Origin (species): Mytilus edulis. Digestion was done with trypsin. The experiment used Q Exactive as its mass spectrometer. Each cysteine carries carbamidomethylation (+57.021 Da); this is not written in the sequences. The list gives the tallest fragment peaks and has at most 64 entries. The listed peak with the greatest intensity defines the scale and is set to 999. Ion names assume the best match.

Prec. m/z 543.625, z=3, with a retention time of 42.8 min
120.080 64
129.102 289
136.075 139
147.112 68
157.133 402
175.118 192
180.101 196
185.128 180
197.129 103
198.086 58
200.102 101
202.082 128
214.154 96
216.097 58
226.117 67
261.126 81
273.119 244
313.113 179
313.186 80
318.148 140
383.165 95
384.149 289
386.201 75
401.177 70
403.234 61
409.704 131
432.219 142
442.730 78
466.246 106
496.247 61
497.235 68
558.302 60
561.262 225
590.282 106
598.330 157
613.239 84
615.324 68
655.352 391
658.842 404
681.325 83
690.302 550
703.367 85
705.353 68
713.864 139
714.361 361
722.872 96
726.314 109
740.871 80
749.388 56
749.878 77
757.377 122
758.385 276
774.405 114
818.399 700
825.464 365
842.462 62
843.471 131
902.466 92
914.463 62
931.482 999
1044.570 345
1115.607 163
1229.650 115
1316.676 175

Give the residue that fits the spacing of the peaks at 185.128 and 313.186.
The residue matching the gap of 128.058 is glutamine (Q), residue mass 128.059.

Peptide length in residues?
Peptide length = 14 residues.

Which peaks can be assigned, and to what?
175.118 (y1) | 432.219 (y3) | 561.262 (y4) | 690.302 (y5) | 818.399 (y6) | 409.704 (y6^2+) | 931.482 (y7) | 466.246 (y7^2+) | 1044.570 (y8) | 1115.607 (y9) | 558.302 (y9^2+) | 1229.650 (y10) | 615.324 (y10^2+) | 1316.676 (y11) | 658.842 (y11^2+) | 722.872 (y12^2+) | 758.385 (y13^2+) | 185.128 (b2) | 313.186 (b3) | 914.463 (y7-NH3) | 713.864 (y12-H2O^2+) | 714.361 (y12-NH3^2+) | 749.388 (y13-H2O^2+) | 749.878 (y13-NH3^2+) | 496.247 (b5-H2O) | 497.235 (b5-NH3) | 157.133 (a2) | 198.086 (int QS-H2O) | 200.102 (int AQ) | 202.082 (int SN) | 216.097 (int QS) | 273.119 (int SNA) | 386.201 (int SNAI) | 401.177 (int AQSN)

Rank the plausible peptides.
LAQSNAILKEEQER
Assignment confidence: 99%